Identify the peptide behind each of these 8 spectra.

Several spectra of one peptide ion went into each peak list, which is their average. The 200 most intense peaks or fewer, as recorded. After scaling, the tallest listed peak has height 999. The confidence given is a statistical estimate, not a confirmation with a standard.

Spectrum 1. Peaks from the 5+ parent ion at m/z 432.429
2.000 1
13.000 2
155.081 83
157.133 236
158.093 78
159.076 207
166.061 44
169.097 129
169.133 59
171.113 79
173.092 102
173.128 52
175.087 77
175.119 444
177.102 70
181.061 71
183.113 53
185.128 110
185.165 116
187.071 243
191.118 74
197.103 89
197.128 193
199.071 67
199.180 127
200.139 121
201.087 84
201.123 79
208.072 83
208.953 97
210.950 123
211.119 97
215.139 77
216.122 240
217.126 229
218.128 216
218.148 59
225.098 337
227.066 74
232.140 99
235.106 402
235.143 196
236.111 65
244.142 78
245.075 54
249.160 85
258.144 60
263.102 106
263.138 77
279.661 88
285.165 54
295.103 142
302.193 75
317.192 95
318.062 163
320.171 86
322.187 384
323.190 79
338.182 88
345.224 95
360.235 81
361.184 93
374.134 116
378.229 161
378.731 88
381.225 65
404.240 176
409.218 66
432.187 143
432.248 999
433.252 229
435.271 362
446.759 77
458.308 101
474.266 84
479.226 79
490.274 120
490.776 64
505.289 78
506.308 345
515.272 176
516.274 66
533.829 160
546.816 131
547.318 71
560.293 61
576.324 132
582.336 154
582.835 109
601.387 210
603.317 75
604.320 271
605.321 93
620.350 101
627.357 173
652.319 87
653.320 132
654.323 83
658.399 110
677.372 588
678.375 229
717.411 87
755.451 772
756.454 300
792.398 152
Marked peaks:
211.119	b2-17
285.165	b3
320.171	int(LSH-18)
338.182	int(LSH)
360.235	y3
378.229	y8(2+)
378.731	y8(2+) isotope
409.218	int(ALSH)
446.759	y9(2+)
490.274	y10(2+)
490.776	y10(2+) isotope
515.272	b5-18
516.274	b5-18 isotope
546.816	y11(2+)
547.318	y11(2+) isotope
576.324	a6
582.336	y12(2+)
582.835	y12(2+) isotope
604.320	b6
605.321	b6 isotope
658.399	y7
755.451	y8
756.454	y8 isotope
Putative peptide: ARGFTAEDFALSHPGGALGRK (confidence 99%)
Cleavages seen: 9 of 20 | Residues whose order the peaks leave open: A1-G3, F4-A6, E7-F9, G15-L18, G19-K21

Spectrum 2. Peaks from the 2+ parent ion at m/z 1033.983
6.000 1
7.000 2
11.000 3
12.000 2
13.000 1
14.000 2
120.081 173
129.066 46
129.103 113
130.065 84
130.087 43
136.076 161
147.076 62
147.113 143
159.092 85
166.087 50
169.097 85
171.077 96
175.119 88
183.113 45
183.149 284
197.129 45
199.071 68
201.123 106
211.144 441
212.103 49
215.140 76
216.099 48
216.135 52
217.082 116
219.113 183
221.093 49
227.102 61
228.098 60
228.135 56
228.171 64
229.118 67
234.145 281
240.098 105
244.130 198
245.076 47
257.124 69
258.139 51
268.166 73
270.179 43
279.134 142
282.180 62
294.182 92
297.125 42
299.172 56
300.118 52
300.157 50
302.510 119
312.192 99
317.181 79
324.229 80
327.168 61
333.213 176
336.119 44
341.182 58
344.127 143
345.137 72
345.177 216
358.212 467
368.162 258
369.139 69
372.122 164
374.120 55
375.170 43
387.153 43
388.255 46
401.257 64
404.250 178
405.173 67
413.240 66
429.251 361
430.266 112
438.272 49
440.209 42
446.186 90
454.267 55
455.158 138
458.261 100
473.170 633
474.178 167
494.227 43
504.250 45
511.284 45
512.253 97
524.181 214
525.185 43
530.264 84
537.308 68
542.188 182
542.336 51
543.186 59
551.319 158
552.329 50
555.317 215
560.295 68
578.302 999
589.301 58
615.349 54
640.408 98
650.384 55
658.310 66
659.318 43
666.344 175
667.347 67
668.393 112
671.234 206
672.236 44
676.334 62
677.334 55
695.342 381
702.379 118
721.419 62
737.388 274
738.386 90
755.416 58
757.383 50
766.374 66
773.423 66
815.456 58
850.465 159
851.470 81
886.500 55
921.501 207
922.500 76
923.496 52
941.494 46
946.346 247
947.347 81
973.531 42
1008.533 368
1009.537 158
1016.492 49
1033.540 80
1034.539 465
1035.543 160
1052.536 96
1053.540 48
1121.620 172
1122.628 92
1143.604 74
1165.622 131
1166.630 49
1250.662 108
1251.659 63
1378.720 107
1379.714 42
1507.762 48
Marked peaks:
120.081	imm F
129.103	y1-18
130.087	y1-17
147.113	y1
216.135	y2-18
234.145	y2
300.157	int(LAD)
333.213	y3
344.127	a3
345.137	int(SEQ)
369.139	int(EQE-18)
372.122	b3
387.153	int(EQE)
404.250	y4
405.173	int(ADFA)
446.186	int(TSEQ)
455.158	b4-18
473.170	b4
474.178	int(SEQE)
542.188	b5-18
543.186	b5-18 isotope
551.319	y5
552.329	y5 isotope
666.344	y6
667.347	y6 isotope
671.234	b6-18
672.236	b6-18 isotope
737.388	y7
738.386	y7 isotope
850.465	y8
851.470	y8 isotope
921.501	y9
922.500	y9 isotope
923.496	y9 2nd isotope
946.346	b8
947.347	b8 isotope
1008.533	y10
1009.537	y10 isotope
1121.620	y11
1122.628	y11 isotope
1250.662	y12
1251.659	y12 isotope
1378.720	y13
1379.714	y13 isotope
1507.762	y14
Putative peptide: C[+39.9949]DITSEQELSALADFAVSK (confidence 99%)
Cleavages seen: 16 of 18 | Residues whose order the peaks leave open: C1-I3

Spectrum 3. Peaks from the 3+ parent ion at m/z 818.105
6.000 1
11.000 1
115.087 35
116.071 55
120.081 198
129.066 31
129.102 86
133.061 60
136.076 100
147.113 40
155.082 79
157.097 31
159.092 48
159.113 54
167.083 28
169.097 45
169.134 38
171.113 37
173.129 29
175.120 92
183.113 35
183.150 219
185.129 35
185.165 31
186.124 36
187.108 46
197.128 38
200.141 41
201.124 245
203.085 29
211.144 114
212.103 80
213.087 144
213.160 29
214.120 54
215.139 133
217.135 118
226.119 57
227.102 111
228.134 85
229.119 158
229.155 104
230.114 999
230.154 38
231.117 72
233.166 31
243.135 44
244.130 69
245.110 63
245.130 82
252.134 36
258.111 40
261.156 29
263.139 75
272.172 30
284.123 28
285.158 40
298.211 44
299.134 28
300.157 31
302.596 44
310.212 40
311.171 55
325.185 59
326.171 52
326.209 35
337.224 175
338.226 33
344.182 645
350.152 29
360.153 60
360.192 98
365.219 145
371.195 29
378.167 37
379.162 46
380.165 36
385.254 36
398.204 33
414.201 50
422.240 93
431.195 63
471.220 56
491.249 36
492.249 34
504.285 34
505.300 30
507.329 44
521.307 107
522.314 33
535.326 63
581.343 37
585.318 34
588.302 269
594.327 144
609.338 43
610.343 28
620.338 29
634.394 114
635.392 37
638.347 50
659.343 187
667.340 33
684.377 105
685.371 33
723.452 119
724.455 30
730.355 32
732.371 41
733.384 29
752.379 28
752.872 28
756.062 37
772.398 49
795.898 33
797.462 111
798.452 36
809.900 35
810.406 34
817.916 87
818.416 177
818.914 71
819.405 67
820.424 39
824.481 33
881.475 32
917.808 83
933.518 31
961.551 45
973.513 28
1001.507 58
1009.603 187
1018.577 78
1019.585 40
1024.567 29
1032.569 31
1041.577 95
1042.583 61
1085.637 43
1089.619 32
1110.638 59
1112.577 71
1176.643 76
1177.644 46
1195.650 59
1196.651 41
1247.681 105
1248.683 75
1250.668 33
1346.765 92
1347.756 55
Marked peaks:
120.081	imm F
175.120	y1
201.124	a2
229.119	b2
272.172	y2
360.153	b3
385.254	y3
431.195	b4
723.452	y6
724.455	y6 isotope
824.481	y7
881.475	y17(2+)
961.551	y8
1018.577	y9
1019.585	y9 isotope
1089.619	y10
1112.577	y21(2+)
1176.643	y11
1177.644	y11 isotope
1247.681	y12
1248.683	y12 isotope
1346.765	y13
1347.756	y13 isotope
Putative peptide: DIMAFLNTTVVASAGHTPQILPR (confidence 99%)
Cleavages seen: 15 of 22 | Residues whose order the peaks leave open: D1-I2, F5-L6, N7-V10, P18-I20

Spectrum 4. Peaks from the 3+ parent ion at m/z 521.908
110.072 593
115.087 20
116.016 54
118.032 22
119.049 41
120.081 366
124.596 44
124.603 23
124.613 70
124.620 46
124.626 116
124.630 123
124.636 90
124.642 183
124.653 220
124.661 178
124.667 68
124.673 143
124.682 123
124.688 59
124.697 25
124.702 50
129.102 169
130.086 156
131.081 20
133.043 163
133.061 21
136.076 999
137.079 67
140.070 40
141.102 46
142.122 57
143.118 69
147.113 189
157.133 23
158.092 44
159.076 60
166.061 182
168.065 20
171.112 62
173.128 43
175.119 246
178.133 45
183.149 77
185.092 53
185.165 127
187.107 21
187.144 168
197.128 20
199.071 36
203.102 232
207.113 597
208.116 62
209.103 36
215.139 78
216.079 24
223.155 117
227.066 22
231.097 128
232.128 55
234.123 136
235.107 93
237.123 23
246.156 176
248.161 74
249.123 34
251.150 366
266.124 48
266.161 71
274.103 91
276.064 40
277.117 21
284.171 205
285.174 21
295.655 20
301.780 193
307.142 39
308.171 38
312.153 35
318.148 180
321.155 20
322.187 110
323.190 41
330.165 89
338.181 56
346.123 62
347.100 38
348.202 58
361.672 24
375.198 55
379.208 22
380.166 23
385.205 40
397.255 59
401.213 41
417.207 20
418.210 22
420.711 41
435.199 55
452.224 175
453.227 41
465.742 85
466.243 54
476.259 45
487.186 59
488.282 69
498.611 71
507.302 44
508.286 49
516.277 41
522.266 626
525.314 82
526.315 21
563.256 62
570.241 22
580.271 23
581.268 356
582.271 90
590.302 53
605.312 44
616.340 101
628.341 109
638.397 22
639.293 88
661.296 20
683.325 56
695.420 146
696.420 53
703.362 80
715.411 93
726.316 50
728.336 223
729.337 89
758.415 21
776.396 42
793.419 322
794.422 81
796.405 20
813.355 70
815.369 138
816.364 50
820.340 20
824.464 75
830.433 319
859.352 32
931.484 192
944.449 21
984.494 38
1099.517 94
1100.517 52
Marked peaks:
110.072	imm H
129.102	y1-18
130.086	y1-17
133.043	imm C(cam)
136.076	imm Y
137.079	imm Y isotope
147.113	y1
207.113	a2
208.116	a2 isotope
235.107	b2
266.161	y2-18
284.171	y2
285.174	y2 isotope
318.148	b3-18
346.123	int(TED)
347.100	int(C[+57.0215]EG)
379.208	int(QIH)
397.255	y3
507.302	y4-18
508.286	y4-17
525.314	y4
526.315	y4 isotope
638.397	y5
695.420	y6
696.420	y6 isotope
824.464	y7
984.494	y8
1099.517	y9
1100.517	y9 isotope
Putative peptide: AYTEDC[+57.0215]EGIQIHK (confidence 99%)
Cleavages seen: 10 of 12 | Residues whose order the peaks leave open: A1-Y2, T3-E4

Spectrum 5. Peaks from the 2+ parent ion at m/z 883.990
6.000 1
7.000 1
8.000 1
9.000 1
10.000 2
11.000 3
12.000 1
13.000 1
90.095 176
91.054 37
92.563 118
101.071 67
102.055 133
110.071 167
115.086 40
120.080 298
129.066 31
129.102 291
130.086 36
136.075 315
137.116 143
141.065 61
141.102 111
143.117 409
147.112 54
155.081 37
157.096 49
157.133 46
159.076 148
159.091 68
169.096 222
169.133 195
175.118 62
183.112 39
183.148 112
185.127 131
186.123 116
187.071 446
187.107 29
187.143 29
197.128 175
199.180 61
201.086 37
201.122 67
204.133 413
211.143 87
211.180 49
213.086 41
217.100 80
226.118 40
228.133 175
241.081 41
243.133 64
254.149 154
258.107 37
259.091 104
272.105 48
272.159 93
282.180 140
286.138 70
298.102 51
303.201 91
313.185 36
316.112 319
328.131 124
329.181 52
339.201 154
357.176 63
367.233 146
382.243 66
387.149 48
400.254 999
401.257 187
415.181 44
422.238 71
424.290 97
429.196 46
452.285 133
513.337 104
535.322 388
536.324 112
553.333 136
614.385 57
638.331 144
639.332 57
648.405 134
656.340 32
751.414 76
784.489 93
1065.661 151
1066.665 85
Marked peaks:
102.055	imm E
129.102	y1-18
130.086	y1-17
143.117	a2
147.112	y1
186.123	y2-18
187.107	y2-17
204.133	y2
228.133	b3
254.149	int(PVG)
272.105	int(CPA)
272.159	int(GLT)
282.180	int(PAL)
286.138	int(VGE)
298.102	int(GEE-18)
303.201	y3
316.112	int(GEE)
329.181	a4
339.201	int(PALG)
357.176	b4
367.233	int(IPVG)
382.243	y4-18
400.254	y4
401.257	y4 isotope
415.181	int(VGEE)
429.196	int(GEEL)
452.285	int(PALGL)
513.337	y5
553.333	int(PALGLT)
614.385	y6
784.489	y8
1065.661	y11
1066.665	y11 isotope
Putative peptide: AVGEELCPALGLTIPVGK (confidence 99%)
Cleavages seen: 10 of 17 | Residues whose order the peaks leave open: A1-G3, E5-C7, P8-L10, G11-L12

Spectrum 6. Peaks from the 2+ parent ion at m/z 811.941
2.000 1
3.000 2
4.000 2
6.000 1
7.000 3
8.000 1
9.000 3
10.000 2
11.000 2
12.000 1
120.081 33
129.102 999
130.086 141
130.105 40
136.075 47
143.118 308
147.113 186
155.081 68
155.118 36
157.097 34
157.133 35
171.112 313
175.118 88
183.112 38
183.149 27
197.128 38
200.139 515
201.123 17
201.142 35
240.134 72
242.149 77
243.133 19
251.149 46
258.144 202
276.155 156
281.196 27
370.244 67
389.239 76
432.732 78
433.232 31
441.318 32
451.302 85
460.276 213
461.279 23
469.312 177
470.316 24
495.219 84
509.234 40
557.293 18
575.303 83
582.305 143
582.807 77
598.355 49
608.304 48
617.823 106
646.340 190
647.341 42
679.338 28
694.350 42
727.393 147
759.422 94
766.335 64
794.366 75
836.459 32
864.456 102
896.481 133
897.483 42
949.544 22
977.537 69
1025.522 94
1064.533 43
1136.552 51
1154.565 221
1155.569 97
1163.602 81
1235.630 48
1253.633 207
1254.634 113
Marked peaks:
129.102	y1-18
130.086	y1-17
130.105	y1-18 isotope
143.118	a2
147.113	y1
171.112	b2
200.139	int(AK)
201.142	int(AK) isotope
242.149	b3
243.133	int(LE)
251.149	int(HI)
258.144	y2-18
276.155	y2
370.244	b4
389.239	y3
432.732	b8(2+)
433.232	b8(2+) isotope
441.318	a5
451.302	b5-18
460.276	y4
461.279	y4 isotope
469.312	b5
470.316	b5 isotope
495.219	int(VEEH)
509.234	int(EEHI)
557.293	y5-18
575.303	y5
582.305	b11(2+)
582.807	b11(2+) isotope
598.355	b6
617.823	b12(2+)
646.340	y6
647.341	y6 isotope
727.393	b7
759.422	y7
836.459	a8
864.456	b8
896.481	y8
897.483	y8 isotope
949.544	a9
977.537	b9
1025.522	y9
1136.552	y10-18
1154.565	y10
1155.569	y10 isotope
1163.602	b11
1235.630	y11-18
1253.633	y11
1254.634	y11 isotope
Putative peptide: AVAKVEEHIADALEK (confidence 99%)
Cleavages seen: 13 of 14 | Residues whose order the peaks leave open: A1-V2

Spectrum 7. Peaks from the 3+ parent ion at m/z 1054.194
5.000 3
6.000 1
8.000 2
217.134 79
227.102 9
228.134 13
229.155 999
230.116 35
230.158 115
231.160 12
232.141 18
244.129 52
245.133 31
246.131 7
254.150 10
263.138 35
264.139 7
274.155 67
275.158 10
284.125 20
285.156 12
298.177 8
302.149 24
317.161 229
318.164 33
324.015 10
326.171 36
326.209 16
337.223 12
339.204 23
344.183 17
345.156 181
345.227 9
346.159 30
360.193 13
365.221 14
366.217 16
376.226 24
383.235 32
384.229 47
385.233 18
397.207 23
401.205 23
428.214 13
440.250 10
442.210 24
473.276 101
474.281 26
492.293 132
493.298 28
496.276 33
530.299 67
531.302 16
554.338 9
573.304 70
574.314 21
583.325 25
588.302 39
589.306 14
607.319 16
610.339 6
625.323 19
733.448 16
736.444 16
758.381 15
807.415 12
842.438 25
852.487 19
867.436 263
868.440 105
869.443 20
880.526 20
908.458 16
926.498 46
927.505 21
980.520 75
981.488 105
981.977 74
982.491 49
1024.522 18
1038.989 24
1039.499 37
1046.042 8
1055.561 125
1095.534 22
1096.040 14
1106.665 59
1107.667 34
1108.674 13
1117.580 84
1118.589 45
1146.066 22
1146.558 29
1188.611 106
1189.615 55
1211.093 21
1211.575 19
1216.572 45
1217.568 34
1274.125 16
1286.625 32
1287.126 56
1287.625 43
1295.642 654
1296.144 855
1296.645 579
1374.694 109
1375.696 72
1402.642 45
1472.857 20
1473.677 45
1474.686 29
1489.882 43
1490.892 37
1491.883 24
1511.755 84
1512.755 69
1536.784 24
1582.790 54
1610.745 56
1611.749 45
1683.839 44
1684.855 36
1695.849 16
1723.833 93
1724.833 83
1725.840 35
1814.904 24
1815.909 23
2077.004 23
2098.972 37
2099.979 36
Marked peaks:
401.205	b4
496.276	b5-18
758.381	b7-18
1216.572	b11
1217.568	b11 isotope
1286.625	b22(2+)
1287.126	b22(2+) isotope
1287.625	b22(2+) 2nd isotope
1402.642	b12
1473.677	b13
1474.686	b13 isotope
1610.745	b14
1611.749	b14 isotope
1695.849	a15
1723.833	b15
1724.833	b15 isotope
1725.840	b15 2nd isotope
2098.972	b18
2099.979	b18 isotope
Putative peptide: AVETIDFMTAHWAHLPYDFLGRVSN[+0.9840]RI (confidence 90%)
Cleavages seen: 8 of 26 | Residues whose order the peaks leave open: A1-T4, I5-H11, P16-D18, F19-R22, V23-I27

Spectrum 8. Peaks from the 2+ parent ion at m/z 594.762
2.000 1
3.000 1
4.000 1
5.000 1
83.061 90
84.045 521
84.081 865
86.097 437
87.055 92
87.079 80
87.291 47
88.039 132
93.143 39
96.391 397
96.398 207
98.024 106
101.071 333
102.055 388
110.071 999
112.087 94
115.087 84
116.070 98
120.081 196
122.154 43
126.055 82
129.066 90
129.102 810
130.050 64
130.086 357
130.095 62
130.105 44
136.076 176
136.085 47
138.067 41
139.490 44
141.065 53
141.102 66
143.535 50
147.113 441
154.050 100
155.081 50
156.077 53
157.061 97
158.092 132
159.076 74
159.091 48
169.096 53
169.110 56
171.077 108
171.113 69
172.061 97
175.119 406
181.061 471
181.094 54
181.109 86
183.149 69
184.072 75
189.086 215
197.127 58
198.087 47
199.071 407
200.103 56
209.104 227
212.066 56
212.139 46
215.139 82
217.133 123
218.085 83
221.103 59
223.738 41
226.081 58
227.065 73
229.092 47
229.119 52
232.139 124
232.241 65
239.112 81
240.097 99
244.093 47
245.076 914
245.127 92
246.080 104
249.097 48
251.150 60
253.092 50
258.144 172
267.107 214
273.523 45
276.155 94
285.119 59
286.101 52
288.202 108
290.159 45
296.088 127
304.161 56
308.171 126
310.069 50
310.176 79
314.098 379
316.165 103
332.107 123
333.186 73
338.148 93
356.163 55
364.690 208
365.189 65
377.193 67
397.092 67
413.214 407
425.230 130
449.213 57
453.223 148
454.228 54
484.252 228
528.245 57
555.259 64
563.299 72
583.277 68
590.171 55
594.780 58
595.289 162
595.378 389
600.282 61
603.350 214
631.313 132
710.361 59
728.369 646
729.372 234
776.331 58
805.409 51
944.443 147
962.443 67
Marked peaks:
84.045	imm E-18
84.081	imm K-17
88.039	a1
102.055	imm E
110.071	imm H
120.081	imm F
129.102	y1-18
130.086	y1-17
147.113	y1
227.065	b2-18
245.076	b2
246.080	b2 isotope
258.144	y2-18
276.155	y2
314.098	b3-18
316.165	y5(2+)
332.107	b3
338.148	int(AHE)
364.690	y6(2+)
365.189	y6(2+) isotope
413.214	y3
453.223	int(PFAH)
454.228	int(PFAH) isotope
484.252	y4
528.245	y9-18(2+)
631.313	y5
710.361	y6-18
728.369	y6
729.372	y6 isotope
944.443	y8
Putative peptide: DESEPFAHEK (confidence 99%)
Cleavages seen: 8 of 9 | Residues whose order the peaks leave open: D1-E2

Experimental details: The sample under study is from Escherichia coli. Fragmentation type: HCD.